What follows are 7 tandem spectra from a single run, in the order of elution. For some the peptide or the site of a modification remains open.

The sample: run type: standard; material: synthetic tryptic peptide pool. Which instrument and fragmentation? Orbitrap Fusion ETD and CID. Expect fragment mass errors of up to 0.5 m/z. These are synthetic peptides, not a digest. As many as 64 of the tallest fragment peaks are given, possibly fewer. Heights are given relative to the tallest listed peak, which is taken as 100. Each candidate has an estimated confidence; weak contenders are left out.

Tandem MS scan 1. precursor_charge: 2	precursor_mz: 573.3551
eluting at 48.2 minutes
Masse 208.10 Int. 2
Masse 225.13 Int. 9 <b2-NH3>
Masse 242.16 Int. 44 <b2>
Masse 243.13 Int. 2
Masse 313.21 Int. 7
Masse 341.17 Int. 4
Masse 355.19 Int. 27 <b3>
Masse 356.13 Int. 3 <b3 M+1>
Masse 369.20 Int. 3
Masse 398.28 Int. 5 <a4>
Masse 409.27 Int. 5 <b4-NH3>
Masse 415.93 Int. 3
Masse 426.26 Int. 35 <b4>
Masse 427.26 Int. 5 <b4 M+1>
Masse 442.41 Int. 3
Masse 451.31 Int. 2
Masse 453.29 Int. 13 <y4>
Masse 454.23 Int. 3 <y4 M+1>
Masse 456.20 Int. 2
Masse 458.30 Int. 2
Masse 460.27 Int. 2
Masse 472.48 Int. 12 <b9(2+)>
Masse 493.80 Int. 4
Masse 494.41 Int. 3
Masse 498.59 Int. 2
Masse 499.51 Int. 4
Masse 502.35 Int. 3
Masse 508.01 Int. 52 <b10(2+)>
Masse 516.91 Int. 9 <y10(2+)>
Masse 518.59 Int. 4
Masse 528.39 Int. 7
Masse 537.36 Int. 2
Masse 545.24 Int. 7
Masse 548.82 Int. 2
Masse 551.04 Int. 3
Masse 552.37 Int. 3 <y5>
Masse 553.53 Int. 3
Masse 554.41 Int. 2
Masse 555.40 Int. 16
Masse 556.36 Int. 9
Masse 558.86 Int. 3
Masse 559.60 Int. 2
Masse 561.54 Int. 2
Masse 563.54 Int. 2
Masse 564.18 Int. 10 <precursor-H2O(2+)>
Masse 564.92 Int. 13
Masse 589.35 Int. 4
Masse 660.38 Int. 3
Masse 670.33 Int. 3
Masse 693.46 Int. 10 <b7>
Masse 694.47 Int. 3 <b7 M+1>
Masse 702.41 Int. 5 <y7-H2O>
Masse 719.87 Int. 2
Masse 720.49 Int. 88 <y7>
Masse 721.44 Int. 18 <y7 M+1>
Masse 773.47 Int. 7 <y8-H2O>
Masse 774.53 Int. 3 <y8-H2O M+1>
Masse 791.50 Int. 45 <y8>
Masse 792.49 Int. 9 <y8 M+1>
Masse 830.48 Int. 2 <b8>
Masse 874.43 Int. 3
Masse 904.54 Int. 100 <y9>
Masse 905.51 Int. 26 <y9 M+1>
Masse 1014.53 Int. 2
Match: IQLAPAVHLAL (prob. 0.99)
Modifications: none | Calculated monoisotopic mass: 1144.6968 Da | Backbone bonds with an ion: 9 of 10

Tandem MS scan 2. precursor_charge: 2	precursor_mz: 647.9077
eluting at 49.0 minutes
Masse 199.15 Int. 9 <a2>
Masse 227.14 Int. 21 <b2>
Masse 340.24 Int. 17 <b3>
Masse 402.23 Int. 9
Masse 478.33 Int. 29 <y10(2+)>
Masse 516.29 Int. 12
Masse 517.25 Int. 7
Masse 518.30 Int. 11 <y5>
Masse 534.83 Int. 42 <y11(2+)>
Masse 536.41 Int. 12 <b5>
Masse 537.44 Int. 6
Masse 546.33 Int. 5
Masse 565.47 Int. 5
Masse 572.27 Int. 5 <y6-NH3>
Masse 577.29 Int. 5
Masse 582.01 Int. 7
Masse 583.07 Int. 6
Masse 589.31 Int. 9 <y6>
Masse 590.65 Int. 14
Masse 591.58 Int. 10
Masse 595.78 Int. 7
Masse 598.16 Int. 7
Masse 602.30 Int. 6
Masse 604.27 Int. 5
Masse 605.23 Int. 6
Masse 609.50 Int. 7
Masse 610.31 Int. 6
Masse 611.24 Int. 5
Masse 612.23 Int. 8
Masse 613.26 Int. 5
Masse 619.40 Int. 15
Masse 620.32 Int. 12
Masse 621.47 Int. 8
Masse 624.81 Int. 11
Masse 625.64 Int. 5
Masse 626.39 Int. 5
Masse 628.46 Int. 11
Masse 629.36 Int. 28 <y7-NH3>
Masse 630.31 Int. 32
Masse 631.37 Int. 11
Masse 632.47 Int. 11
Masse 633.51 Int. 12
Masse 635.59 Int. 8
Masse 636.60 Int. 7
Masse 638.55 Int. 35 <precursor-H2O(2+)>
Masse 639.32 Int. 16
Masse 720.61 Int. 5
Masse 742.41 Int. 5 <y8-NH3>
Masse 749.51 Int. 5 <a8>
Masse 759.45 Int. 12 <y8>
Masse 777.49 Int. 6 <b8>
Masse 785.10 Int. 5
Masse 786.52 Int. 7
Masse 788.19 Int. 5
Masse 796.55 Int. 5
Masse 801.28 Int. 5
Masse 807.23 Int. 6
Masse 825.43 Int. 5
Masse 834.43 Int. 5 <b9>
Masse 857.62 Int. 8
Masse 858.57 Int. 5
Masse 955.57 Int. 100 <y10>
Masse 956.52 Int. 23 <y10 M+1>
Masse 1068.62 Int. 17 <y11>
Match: LLLPVLGAGSLNK (prob. 0.99)
Modifications: none | Calculated monoisotopic mass: 1293.8020 Da | Backbone bonds with an ion: 6 of 12

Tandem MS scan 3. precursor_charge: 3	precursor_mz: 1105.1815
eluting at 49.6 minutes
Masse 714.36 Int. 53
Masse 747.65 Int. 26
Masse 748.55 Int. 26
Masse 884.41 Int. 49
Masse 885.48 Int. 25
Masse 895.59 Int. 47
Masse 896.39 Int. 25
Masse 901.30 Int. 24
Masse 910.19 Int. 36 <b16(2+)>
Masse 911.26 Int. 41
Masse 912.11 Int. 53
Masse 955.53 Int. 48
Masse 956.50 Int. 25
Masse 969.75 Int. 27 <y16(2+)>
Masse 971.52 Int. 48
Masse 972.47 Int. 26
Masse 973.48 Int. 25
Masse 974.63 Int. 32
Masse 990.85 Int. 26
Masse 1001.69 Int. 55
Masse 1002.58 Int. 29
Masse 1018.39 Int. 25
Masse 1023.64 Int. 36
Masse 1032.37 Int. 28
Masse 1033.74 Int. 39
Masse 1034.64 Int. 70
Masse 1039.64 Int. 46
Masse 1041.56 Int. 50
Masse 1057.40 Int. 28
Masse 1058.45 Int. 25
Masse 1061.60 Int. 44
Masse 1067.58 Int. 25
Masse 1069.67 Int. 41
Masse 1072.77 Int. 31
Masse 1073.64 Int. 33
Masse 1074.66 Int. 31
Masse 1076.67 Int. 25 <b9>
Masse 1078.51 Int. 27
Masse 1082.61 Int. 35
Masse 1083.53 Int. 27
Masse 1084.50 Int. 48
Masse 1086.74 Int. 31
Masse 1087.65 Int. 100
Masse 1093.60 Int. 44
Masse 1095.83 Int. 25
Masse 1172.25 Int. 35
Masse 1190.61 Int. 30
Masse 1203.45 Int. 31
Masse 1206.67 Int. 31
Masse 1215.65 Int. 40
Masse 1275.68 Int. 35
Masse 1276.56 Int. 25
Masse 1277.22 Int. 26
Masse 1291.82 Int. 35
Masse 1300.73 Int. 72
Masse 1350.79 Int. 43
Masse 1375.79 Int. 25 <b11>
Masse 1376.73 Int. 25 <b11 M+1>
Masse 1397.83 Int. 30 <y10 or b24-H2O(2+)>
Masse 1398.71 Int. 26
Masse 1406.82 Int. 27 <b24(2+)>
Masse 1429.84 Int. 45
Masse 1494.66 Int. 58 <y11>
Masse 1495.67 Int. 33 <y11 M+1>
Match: SYQVSLHC[Carbamidomethyl]TWLVGTDAPEDTQYFLYYR isolated at M+1 (prob. 0.55); something unlisted (prob. 0.45)

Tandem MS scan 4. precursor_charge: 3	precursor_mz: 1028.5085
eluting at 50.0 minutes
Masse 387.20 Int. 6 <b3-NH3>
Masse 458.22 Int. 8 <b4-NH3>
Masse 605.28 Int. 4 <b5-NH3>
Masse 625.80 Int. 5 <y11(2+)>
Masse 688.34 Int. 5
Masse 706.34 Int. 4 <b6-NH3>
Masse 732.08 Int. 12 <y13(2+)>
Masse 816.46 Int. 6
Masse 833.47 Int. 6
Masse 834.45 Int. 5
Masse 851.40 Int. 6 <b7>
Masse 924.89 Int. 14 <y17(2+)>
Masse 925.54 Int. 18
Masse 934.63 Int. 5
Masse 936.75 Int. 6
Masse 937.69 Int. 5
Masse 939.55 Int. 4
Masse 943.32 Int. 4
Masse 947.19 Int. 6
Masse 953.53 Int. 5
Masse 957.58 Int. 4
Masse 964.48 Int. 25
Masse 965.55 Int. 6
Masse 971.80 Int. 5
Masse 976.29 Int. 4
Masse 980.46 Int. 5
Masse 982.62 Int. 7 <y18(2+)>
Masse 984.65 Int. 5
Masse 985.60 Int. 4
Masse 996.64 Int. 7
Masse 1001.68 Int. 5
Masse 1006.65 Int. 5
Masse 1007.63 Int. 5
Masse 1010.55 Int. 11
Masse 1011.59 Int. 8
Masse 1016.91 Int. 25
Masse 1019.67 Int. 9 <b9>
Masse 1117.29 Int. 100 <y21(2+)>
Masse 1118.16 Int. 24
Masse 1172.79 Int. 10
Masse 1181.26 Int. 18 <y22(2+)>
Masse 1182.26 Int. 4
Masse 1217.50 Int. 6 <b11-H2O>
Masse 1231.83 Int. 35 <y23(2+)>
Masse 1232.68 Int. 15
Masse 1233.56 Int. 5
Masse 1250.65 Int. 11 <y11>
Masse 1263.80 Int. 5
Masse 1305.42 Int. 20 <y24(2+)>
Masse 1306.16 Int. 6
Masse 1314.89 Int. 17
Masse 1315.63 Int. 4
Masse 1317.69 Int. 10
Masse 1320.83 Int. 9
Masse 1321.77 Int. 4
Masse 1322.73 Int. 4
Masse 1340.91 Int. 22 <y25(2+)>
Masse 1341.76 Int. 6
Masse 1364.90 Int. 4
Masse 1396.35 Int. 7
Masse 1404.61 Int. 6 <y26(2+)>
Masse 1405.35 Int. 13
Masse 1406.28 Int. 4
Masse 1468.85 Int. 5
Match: QFQAFTQPATDGLSEPDVFAIAPFRSSR (prob. 0.90)
Modifications: none | Calculated monoisotopic mass: 3082.5148 Da | Backbone bonds with an ion: 11 of 27

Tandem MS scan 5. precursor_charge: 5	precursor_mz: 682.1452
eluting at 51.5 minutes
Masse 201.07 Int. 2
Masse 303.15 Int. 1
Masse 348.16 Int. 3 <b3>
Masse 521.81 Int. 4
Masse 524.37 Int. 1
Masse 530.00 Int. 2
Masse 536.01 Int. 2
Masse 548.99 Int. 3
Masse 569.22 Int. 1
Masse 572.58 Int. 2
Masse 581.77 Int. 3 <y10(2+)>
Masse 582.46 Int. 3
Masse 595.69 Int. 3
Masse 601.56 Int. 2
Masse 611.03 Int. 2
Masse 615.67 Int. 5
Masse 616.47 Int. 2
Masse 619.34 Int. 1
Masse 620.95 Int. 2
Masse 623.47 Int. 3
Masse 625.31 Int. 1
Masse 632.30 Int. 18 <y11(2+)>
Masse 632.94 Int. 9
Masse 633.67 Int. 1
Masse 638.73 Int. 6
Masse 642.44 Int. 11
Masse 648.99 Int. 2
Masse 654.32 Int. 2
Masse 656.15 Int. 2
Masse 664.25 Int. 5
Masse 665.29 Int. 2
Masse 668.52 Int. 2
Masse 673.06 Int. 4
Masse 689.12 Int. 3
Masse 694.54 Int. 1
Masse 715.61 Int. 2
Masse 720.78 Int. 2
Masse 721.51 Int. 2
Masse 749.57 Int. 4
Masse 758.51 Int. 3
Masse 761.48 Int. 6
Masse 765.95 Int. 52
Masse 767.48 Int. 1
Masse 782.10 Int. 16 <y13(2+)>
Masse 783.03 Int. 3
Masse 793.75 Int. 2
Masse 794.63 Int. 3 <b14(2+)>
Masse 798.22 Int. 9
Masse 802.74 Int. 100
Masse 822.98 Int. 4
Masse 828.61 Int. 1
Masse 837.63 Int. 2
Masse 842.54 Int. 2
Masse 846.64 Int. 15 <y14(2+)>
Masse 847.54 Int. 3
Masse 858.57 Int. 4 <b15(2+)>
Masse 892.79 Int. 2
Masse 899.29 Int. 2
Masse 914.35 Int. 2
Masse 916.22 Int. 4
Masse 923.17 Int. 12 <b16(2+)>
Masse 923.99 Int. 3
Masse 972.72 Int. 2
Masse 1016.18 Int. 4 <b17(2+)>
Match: SIFPGLFEIHQGNFQEWITDTQNVAHLHK (prob. 0.90)
Modifications: none | Calculated monoisotopic mass: 3405.6895 Da | Backbone bonds with an ion: 7 of 28

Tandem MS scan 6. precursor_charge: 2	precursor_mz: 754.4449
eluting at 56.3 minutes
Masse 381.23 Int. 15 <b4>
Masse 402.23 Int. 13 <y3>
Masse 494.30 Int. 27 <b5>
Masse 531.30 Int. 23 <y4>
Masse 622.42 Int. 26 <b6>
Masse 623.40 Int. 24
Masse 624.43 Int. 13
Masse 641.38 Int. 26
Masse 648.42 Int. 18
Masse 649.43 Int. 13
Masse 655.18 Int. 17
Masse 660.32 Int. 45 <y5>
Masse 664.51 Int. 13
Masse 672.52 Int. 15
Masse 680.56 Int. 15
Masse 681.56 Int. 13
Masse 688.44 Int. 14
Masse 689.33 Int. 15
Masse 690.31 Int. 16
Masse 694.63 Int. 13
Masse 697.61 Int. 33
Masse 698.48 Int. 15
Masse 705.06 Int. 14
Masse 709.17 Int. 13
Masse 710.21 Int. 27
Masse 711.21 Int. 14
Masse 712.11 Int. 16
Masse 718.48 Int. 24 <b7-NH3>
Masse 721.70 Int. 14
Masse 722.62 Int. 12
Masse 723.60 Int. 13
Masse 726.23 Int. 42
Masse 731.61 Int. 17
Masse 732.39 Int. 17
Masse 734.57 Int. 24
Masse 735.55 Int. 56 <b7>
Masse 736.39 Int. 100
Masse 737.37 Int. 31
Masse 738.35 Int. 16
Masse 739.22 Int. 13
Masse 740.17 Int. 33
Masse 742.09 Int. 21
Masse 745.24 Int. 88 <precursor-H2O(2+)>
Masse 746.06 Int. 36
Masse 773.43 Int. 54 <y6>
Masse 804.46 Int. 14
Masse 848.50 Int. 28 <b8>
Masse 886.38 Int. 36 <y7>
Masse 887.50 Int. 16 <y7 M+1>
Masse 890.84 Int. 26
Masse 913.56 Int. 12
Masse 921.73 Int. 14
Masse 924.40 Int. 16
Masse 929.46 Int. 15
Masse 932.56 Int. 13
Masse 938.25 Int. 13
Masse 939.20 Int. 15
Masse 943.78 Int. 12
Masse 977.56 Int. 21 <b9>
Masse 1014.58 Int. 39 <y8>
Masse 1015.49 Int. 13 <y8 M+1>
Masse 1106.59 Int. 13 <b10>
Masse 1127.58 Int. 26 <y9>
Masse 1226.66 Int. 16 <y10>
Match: PAIVLQILEENIR (prob. 0.99)
Modifications: none | Calculated monoisotopic mass: 1506.8770 Da | Backbone bonds with an ion: 8 of 12

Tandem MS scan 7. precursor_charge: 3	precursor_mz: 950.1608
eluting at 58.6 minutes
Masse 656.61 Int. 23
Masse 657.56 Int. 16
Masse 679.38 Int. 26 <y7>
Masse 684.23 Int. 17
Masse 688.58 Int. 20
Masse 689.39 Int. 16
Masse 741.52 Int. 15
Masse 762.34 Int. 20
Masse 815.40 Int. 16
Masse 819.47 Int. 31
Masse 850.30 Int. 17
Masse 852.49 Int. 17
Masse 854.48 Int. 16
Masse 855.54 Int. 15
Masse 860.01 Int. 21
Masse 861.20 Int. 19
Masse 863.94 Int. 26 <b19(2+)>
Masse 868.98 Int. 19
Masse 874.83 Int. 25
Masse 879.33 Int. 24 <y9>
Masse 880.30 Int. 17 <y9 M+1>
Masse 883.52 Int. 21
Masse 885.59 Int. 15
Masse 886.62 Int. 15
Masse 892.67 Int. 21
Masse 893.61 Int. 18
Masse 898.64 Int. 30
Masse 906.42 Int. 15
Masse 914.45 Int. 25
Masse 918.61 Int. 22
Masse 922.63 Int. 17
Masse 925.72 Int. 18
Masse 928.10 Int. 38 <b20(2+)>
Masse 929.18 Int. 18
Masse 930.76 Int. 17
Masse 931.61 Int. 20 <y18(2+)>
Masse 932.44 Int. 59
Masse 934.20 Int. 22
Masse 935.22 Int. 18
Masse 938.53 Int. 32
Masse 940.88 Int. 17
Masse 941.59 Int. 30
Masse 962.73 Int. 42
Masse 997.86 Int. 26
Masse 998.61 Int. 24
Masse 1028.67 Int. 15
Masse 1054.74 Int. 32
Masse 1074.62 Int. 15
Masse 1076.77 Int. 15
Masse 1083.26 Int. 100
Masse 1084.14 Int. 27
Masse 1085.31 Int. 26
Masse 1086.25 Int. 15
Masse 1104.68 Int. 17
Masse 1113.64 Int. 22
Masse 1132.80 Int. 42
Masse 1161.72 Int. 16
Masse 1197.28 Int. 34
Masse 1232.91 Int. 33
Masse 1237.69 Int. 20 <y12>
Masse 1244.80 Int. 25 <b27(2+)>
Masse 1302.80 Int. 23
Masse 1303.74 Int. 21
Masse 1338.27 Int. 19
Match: GLGAGHPVPSGGILVLGQ[Deamidated]DQDSLGGGFSVR (prob. 0.35); GLGAGHPVPSGGILVLGQDQDSLGGGFSVR isolated at M+1 (prob. 0.30); GLGAGHPVPSGGILVLGQDQ[Deamidated]DSLGGGFSVR (prob. 0.05); something unlisted (prob. 0.30)